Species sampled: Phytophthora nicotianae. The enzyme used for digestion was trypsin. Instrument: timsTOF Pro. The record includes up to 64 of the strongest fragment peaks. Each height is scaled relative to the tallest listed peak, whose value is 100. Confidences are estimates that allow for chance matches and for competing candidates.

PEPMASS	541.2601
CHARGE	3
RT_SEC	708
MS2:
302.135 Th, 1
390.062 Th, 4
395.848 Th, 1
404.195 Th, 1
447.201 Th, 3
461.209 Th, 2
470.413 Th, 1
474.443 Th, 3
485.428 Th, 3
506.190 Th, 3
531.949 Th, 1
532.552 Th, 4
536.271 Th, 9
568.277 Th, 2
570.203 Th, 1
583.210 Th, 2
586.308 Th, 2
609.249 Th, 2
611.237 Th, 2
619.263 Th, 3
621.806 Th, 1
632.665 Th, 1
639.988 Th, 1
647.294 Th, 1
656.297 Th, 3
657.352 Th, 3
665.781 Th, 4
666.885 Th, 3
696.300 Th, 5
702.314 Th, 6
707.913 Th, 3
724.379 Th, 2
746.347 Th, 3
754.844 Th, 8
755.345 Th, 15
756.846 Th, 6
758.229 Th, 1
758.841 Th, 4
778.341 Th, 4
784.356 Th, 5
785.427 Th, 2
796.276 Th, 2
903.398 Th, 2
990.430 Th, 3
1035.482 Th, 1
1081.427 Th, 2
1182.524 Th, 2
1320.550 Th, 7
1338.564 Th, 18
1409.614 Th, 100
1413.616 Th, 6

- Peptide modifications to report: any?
  Yes; carbamidomethylation on C7.

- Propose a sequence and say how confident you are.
  * IVATGVC(cam)HTDEYTR	99%

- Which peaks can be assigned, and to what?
  y12	1409.614
y11	1338.564
y13++	754.844
y11-H2O	1320.550
y6	784.356
y12-H2O++	696.300
y10++	619.263
y7++	461.209
y8	1081.427
y4	568.277
y7-H2O	903.398

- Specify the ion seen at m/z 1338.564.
  m/z: 1338.564 | Ion: y11 | Description: the last 11 residues (TGVCHTDEYTR), charge 1+

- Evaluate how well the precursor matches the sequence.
  Taking 541.2595 as the calculated m/z, the error equals +1.1 ppm.

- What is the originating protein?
  S-(hydroxymethyl)glutathione dehydrogenase (AM587_10010865, A0A0W8C5I5), residues 40 to 53; number of other genes with the same peptide: 2.